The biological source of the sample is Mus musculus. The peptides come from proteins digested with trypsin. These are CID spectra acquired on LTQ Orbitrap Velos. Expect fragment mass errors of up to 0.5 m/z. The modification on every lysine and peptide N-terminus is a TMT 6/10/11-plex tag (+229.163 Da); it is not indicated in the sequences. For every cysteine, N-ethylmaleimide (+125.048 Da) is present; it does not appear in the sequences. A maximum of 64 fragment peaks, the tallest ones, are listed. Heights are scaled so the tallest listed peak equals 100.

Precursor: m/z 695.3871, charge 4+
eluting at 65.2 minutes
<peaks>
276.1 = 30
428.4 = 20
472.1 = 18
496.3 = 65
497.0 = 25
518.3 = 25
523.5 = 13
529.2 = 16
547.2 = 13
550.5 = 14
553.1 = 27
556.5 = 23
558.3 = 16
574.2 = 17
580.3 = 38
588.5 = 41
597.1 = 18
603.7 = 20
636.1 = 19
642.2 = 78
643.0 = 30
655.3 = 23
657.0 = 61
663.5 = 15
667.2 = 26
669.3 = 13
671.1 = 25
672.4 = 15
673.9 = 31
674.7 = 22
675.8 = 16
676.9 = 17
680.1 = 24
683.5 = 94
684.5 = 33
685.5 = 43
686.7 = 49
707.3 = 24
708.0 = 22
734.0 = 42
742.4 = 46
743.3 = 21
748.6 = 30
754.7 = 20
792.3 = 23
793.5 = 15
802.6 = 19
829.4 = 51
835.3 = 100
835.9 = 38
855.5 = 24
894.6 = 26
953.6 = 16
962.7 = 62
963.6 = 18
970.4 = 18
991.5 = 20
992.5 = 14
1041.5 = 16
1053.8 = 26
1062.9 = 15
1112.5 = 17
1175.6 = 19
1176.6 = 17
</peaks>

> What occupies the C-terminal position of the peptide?
The residue is arginine (R).

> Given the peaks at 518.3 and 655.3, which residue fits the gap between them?
The two peaks differ by 137.0; this matches histidine (H), residue mass 137.1.

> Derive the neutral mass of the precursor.
2777.519 Da, found by subtracting 1.00728 from the m/z and multiplying the difference by 4.

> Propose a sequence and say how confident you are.
  RLTLYDIAHTPGVAADLSHIETR (0.99)

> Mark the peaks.
276.1 is y2 | 428.4 is y7²⁺ | 496.3 is b6²⁺ | 518.3 is y4 | 580.3 is b14³⁺ | 588.5 is b8²⁺ | 642.2 is b16³⁺ | 655.3 is y5 | 657.0 is b9²⁺ | 683.5 is y13²⁺ | 707.3 is b10²⁺ | 734.0 is y14²⁺ | 742.4 is y6 | 743.3 is y6 isotope | 802.6 is y15²⁺ | 835.3 is b21³⁺ | 855.5 is y7 | 894.6 is y17²⁺ | 953.6 is b16-H2O²⁺ or y8-NH3 | 962.7 is b16²⁺ | 970.4 is y8 | 991.5 is b6 | 992.5 is b6 isotope | 1041.5 is y9 | 1053.8 is b18-H2O²⁺ | 1062.9 is b18²⁺ | 1112.5 is y10 | 1175.6 is b8 | 1176.6 is b8 isotope